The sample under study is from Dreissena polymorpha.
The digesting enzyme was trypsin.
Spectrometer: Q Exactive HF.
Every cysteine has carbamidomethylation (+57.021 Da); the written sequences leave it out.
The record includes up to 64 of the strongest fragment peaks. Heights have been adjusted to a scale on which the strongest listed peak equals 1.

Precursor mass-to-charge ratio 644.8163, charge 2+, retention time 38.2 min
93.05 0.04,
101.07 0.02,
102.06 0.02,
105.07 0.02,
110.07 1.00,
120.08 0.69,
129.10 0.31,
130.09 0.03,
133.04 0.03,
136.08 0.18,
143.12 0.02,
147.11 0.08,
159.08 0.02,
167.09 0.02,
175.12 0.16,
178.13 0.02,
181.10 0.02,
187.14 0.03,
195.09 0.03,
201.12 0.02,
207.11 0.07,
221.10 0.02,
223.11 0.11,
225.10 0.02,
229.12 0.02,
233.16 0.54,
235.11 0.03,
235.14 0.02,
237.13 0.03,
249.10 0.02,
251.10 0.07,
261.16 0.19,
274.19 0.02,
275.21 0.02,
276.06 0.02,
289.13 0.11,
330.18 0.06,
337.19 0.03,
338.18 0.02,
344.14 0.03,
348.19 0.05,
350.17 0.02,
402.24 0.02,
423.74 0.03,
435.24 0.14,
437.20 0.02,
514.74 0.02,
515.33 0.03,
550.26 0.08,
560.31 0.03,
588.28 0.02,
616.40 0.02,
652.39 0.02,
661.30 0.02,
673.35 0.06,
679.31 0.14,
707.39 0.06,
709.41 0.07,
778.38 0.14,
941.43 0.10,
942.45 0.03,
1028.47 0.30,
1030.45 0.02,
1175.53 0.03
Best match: LFSYVEDCKK (confidence 0.99)
Modified residues: only the fixed ones
Formula: C58H89N13O18S
Calculated mass: 1287.6169 Da
Error: +0.9 ppm
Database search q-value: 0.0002
Neutral mass: 1287.618 Da
Explained peaks: imm E 102.06, imm F 120.08, y1-18 129.10, y1-17 130.09, imm C(cam) 133.04, imm Y 136.08, y1 147.11, int VE-28 201.12, int FS-28 207.11, int SY-28 223.11, int VE 229.12, a2 233.16, int FS 235.11, int SY 251.10, b2 261.16, y2 275.21, int DC 276.06, int CK 289.13, b3-18 330.18, int VED 344.14, b3 348.19, int SYV 350.17, y3 435.24, y8(2+) 514.74, y4 550.26, y9(2+) 588.28, y5-18 661.30, y5 679.31, y6 778.38, y7 941.43, y8 1028.47, y9 1175.53